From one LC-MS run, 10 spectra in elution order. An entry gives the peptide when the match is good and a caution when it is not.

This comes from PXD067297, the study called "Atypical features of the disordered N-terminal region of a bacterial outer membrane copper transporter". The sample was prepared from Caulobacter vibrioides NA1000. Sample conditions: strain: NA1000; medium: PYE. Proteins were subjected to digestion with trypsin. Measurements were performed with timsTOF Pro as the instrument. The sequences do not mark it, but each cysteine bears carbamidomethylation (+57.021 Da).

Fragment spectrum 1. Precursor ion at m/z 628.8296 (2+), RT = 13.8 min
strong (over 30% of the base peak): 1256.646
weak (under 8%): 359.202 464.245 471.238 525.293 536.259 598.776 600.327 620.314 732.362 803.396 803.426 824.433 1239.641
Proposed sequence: FRELADAHAAR 0.90
PTMs: none; Monoisotopic mass: 1255.6422 Da; Share of listed intensity explained: 89%
Peaks accounted for: y5 at 525.29 | precursor-17(2+) at 620.31 | b6 at 732.36 | b7 at 803.40 | y8 at 824.43 | precursor at 1256.65

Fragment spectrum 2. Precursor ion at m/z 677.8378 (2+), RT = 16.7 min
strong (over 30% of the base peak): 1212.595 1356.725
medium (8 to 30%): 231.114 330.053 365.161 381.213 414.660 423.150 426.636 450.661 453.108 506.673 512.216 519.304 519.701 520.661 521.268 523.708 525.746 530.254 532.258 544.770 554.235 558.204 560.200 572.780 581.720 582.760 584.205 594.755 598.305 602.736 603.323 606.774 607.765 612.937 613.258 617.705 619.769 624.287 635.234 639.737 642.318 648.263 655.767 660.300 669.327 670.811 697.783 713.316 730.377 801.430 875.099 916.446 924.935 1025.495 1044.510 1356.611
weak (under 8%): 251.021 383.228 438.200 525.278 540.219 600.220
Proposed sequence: AAPAGADAQAQDLR 0.90
PTMs: none; Monoisotopic mass: 1353.6637 Da; Share of listed intensity explained: 22%
Peaks accounted for: y13(2+) at 642.32 | precursor-17(2+) at 669.33 | y6 at 730.38 | y7 at 801.43 | y8 at 916.45 | y10 at 1044.51 | y12 at 1212.60

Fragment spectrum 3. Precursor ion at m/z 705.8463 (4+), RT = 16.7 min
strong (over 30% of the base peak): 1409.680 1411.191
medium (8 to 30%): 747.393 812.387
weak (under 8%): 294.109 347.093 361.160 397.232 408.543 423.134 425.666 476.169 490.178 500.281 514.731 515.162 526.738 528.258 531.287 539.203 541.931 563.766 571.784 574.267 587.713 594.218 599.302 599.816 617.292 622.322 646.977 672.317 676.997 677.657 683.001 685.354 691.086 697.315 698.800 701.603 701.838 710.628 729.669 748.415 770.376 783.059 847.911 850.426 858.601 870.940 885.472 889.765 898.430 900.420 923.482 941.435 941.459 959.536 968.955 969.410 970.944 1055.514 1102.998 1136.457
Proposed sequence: MNNVGRPTRPEAANDAANGHETLTGAR 0.60
Peaks accounted for: y5-17 at 500.28 | y10(2+) at 528.26 | b15(3+) at 541.93 | y12(2+) at 599.30 | b6 at 672.32 | y7 at 747.39 | b15(2+) at 812.39 | b16(2+) at 847.91 | y9-18 at 923.48 | b19(2+) at 968.96 | y10 at 1055.51

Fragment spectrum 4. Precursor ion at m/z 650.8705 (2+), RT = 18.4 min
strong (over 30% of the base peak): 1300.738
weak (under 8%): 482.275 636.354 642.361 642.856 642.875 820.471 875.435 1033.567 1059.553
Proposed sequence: KIALGGGAYHVSK 0.60
Peaks accounted for: precursor-17(2+) at 642.36 | y9 at 875.44 | y11 at 1059.55 | precursor at 1300.74

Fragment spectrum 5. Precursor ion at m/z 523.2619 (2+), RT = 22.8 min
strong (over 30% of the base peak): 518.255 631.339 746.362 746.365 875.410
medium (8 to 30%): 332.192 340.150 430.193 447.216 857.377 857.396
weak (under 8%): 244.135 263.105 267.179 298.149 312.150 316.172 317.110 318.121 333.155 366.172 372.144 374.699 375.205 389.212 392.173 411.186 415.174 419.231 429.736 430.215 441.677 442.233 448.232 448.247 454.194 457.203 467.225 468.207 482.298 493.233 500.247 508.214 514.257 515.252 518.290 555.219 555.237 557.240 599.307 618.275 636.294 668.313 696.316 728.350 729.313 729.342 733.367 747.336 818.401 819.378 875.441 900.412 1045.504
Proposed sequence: GIEDLADGQK 0.99
PTMs: none; Monoisotopic mass: 1044.5088 Da; Share of listed intensity explained: 60%
Peaks accounted for: y6(2+) at 316.17 | y3 at 332.19 | b4 at 415.17 | y4-17 at 430.19 | y4 at 447.22 | y5-18 at 500.25 | precursor-18(2+) at 514.26 | y5 at 518.26 | b6 at 599.31 | y6 at 631.34 | b7-18 at 696.32 | y7-18 at 728.35 | y7-17 at 729.34 | y7 at 746.37 | y8-18 at 857.40 | y8 at 875.41

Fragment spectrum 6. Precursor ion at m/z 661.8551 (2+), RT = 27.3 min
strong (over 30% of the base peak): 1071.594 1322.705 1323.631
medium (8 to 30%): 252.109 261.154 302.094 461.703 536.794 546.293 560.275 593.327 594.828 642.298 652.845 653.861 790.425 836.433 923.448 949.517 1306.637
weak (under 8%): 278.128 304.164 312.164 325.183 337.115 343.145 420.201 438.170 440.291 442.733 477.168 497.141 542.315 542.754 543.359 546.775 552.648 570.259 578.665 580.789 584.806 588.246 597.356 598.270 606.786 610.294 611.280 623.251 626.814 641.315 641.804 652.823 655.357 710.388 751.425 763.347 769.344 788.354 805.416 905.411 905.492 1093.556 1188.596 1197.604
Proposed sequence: HNPAIMQTLAAR 0.90
PTMs: none; Monoisotopic mass: 1321.6925 Da; Share of listed intensity explained: 33%
Peaks accounted for: b2 at 252.11 | b4 at 420.20 | y11-17(2+) at 584.81 | y11(2+) at 593.33 | precursor-18(2+) at 652.85 | y7 at 790.43 | y10 at 1071.59 | precursor at 1322.71

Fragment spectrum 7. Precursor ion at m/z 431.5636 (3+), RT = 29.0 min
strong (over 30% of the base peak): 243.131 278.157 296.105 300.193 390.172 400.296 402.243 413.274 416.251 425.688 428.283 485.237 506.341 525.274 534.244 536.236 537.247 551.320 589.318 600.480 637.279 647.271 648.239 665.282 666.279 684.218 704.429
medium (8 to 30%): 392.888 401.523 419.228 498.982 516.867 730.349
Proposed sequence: KSLVSLEEEMK 0.45 / KSLVSIEEEMK 0.45
Peaks accounted for (best match): y2 at 278.16 | SLV internal at 300.19 | y3-17 at 390.17 | LVSL internal at 413.27 | b4 at 428.28 | y4 at 536.24 | y5-18 at 647.27 | y5 at 665.28

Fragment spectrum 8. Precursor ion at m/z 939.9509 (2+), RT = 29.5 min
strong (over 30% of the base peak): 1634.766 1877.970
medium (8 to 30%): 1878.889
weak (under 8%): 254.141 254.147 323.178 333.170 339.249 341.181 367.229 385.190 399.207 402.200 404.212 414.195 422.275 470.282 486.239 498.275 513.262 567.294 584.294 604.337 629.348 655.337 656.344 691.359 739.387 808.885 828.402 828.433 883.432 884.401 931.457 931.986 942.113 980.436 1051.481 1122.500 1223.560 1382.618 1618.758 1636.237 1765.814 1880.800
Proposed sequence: IMPGVSATAACESTVADAK 0.99
PTMs: only the fixed ones; Monoisotopic mass: 1877.8863 Da; Share of listed intensity explained: 59%
Peaks accounted for: y3 at 333.17 | PGVS internal at 341.18 | MPGV internal at 385.19 | b4 at 399.21 | y4 at 404.21 | a5 at 470.28 | b5 at 498.28 | b6-18 at 567.29 | y6 at 604.34 | b7 at 656.34 | y7 at 691.36 | b8-18 at 739.39 | y17-18(2+) at 808.89 | b9 at 828.43 | y9 at 980.44 | y10 at 1051.48 | y11 at 1122.50 | y12 at 1223.56 | y17 at 1634.77 | y18 at 1765.81 | precursor at 1878.89

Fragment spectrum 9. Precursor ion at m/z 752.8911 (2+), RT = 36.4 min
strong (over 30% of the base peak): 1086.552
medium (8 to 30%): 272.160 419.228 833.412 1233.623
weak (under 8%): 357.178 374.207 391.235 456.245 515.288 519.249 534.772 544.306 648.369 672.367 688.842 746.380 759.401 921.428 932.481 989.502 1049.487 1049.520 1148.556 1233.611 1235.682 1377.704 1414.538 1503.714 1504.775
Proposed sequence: SALFPGVSGAVSEQR 0.99
PTMs: none; Monoisotopic mass: 1503.7682 Da; Share of listed intensity explained: 86%
Peaks accounted for: b3 at 272.16 | a4 at 391.24 | b4 at 419.23 | y4 at 519.25 | y11-18(2+) at 534.77 | b7 at 672.37 | y7 at 746.38 | b8 at 759.40 | y8 at 833.41 | y9 at 932.48 | y10 at 989.50 | y11 at 1086.55 | y12 at 1233.62 | precursor at 1504.78
Probably co-isolated: GALDVGASEINEAMK/2 at m/z 752.87, with b4 at 357.18 | b5 at 456.25 | y8 at 921.43 | y10 at 1049.49 | y11 at 1148.56

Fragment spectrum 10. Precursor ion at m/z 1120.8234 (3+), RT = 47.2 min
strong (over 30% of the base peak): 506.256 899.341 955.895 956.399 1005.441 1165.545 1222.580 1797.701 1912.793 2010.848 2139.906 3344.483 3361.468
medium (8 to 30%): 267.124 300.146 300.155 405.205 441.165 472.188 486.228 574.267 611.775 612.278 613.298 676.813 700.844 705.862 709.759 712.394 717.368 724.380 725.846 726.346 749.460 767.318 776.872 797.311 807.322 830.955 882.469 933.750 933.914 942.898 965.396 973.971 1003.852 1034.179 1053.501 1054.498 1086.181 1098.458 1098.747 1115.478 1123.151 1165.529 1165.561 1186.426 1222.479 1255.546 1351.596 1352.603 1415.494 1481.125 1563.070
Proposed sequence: CIYCGLCQEACPVDAIVEGPNTEFATETR 0.90
PTMs: only the fixed ones; Monoisotopic mass: 3359.4567 Da; Share of listed intensity explained: 27%
Peaks accounted for: DAI internal at 300.16 | y3 at 405.21 | CPVD internal at 472.19 | y4 at 506.26 | y10-18(2+) at 574.27 | y13(2+) at 725.85 | y13(2+)+i at 726.35 | b6 at 767.32 | y19(2+) at 1053.50 | y10 at 1165.55 | y11 at 1222.58 | y12 at 1351.60 | y12+i at 1352.60 | b11 at 1415.49 | b15 at 1797.70